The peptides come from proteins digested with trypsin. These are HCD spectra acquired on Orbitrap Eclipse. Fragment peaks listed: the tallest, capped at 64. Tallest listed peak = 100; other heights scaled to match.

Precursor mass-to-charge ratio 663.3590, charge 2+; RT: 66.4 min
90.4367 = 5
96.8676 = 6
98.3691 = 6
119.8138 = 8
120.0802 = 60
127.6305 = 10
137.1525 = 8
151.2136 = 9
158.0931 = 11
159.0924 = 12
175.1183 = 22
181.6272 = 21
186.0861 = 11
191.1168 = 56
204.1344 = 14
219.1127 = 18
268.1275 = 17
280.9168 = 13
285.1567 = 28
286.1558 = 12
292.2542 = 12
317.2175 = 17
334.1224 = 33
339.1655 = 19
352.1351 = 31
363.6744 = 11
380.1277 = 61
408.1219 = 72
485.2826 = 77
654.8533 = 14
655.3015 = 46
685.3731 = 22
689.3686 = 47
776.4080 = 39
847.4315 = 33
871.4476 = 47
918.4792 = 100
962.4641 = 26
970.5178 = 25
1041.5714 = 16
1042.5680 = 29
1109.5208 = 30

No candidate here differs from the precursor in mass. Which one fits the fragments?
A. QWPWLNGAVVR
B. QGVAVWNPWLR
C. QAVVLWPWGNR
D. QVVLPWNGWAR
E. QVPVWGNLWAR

B: QGVAVWNPWLR.

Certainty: confident, 99%
Interpreted peaks: 871.4476 is y6; 285.1567 is b3; 970.5178 is y7; 175.1183 is y1; 685.3731 is y5; 339.1655 is b4-NH3; 268.1275 is b3-NH3; 1041.5714 is y8; 654.8533 is parent-NH3²⁺; 159.0924 is imm(W); 158.0931 is a2; 186.0861 is b2